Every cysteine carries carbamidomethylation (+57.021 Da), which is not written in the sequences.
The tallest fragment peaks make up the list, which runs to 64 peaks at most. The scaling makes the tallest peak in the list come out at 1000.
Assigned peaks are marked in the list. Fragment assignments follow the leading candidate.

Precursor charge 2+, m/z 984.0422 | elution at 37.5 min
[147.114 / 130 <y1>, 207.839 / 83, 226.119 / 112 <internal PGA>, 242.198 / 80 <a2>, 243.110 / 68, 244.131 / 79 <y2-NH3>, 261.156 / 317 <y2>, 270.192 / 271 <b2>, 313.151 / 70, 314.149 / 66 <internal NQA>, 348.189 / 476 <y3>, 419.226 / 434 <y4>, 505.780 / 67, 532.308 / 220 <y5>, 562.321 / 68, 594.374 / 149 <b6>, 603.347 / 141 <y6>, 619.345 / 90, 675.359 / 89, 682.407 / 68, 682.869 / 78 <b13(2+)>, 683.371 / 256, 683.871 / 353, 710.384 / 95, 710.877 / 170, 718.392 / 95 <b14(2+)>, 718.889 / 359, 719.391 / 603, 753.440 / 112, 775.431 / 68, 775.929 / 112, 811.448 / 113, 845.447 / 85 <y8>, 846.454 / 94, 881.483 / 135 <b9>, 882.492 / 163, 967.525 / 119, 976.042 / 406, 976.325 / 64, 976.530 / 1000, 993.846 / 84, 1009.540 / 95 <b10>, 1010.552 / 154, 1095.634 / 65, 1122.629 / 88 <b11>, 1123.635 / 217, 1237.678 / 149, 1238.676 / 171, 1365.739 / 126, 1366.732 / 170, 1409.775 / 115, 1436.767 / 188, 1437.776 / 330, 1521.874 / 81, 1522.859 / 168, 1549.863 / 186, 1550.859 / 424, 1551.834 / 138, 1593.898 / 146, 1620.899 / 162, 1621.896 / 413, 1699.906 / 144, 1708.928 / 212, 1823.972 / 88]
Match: RLPGAVSAEQLNQALASNK (confidence 99%)
PTMs: none; Calculated mass: 1966.0596 Da; Error: +5.2 ppm; Neutral mass: 1966.070 Da; Order not shown by the fragments: R1-L2, P3-V6, S7-E9, N12-Q13

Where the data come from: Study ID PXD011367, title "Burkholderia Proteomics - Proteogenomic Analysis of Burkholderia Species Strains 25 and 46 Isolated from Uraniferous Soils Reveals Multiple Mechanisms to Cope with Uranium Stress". The sample was sourced from Burkholderia sp. H5.7(2011). Digestion: trypsin. Run on Q Exactive.